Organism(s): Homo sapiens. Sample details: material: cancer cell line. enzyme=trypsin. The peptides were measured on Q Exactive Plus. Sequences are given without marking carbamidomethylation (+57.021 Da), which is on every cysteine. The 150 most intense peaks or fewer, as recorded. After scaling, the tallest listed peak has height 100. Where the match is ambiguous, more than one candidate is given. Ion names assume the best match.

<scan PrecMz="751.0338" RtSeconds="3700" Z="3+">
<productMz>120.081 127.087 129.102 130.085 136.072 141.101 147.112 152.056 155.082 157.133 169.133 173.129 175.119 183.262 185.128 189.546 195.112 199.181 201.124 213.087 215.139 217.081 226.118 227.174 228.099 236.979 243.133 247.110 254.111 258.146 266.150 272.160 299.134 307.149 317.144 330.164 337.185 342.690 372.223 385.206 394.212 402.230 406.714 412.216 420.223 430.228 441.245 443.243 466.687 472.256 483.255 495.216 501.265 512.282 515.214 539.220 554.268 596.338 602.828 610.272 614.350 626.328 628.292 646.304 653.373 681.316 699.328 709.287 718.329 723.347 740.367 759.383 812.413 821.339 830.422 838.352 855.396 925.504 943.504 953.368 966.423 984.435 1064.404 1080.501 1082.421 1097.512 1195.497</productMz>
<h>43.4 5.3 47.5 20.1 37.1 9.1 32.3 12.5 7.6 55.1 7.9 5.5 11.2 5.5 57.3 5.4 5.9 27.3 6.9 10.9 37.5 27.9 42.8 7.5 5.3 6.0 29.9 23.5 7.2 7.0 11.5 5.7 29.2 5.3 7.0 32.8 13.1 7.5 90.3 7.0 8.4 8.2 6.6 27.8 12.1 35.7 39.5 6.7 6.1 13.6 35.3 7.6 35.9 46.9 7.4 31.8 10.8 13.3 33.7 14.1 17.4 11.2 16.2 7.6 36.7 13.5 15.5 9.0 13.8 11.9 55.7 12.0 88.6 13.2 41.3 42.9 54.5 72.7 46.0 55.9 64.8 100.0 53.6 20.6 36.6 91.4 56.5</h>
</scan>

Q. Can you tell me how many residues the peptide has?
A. Its length is 21 residues.

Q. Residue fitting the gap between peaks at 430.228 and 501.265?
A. The difference is 71.037, which corresponds to alanine (A), residue mass 71.037.

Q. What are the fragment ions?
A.
* 129.102 = y1-H2O
* 130.085 = y1-NH3
* 147.112 = y1
* 157.133 = a2
* 173.129 = internal IS-CO
* 185.128 = b2
* 199.181 = internal LI-CO
* 201.124 = internal IS
* 215.139 = internal EL-CO
* 217.081 = internal SE
* 226.118 = internal PQ
* 227.174 = internal LI
* 243.133 = internal EL
* 258.146 = y2-NH3
* 272.160 = b3
* 317.144 = internal ASGT
* 330.164 = internal ISE
* 372.223 = y3
* 402.230 = a5
* 412.216 = b5-H2O
* 430.228 = b5
* 441.245 = y4-H3PO4
* 483.255 = b6-H2O
* 501.265 = b6
* 512.282 = y5-H3PO4
* 539.220 = y4
* 596.338 = b7-H2O
* 614.350 = b7
* 626.328 = y6-H3PO4
* 740.367 = y7-H3PO4
* 812.413 = b9-H2O
* 830.422 = b9
* 855.396 = y8-H3PO4
* 925.504 = b10-H2O
* 943.504 = b10
* 953.368 = y8
* 984.435 = y9-H3PO4
* 1064.404 = y9-H2O
* 1082.421 = y9
* 1097.512 = y10-H3PO4
* 1195.497 = y10

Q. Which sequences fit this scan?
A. LASGTAISELIIEDNNAS[+79.9663]PQK
Confidence: 99%
Close rivals: none in contention

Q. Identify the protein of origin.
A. Telomere-associated protein RIF1 (RIF1, Q5UIP0), residues 2127 to 2147.